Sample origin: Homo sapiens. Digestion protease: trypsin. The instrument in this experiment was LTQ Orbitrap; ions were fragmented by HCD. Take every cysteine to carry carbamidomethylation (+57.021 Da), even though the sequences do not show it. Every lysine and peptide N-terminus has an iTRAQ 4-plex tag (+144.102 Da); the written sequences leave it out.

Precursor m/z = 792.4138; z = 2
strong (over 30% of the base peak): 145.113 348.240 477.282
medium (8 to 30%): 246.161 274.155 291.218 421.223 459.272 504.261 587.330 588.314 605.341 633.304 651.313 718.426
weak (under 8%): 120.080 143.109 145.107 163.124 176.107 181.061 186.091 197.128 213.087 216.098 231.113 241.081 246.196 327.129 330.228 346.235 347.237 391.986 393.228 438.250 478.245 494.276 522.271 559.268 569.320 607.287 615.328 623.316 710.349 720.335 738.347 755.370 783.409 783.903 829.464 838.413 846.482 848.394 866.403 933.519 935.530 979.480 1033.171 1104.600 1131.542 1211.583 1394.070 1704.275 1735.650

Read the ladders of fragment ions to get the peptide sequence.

The precursor is at m/z 792.4138, its charge is 2+, and its neutral mass is 1582.813 Da.

With water plus a proton (19.018) as the starting point, the y ladder from the C-terminus reads:
y1 291.218: +272.200 = K(+144.10)
y2 348.240: +57.022 = G
y3 477.282: +129.042 = E
y4 605.341: +128.059 = Q
y5 718.426: +113.085 = L/I
y6 846.482: +128.056 = Q
y7 933.519: +87.037 = S
Subtracting the last y ion from MH+: 650.30 = an unread stretch

b series, read from the N-terminus, beginning at a proton (1.007):
b1 274.155: +273.148 = E with the terminal +144.10
b2 421.223: +147.068 = F
b3 522.271: +101.048 = T
b4 651.313: +129.042 = E
b5 738.347: +87.034 = S
b6 866.403: +128.056 = Q

This spectrum was matched to EFTESQLQEGK, which has a computed mass of 1582.808 Da. The ladders do not distinguish L from I.

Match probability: 99%
Interpreted peaks: 120.08 = Imm-F, 216.10 = int(SQ), 246.16 = a1, 274.16 = b1, 291.22 = y1, 330.23 = y2-H2O, 348.24 = y2, 393.23 = a2, 421.22 = b2, 459.27 = y3-H2O, 477.28 = y3, 494.28 = a3, 504.26 = b3-H2O, 522.27 = b3, 587.33 = y4-H2O, 588.31 = y4-NH3, 605.34 = y4, 623.32 = a4, 633.30 = b4-H2O, 651.31 = b4, 710.35 = a5, 718.43 = y5, 720.34 = b5-H2O, 738.35 = b5, 783.41 = prec-H2O 2+, 783.90 = prec-NH3 2+, 829.46 = y6-NH3, 838.41 = a6, 846.48 = y6, 848.39 = b6-H2O, 866.40 = b6, 933.52 = y7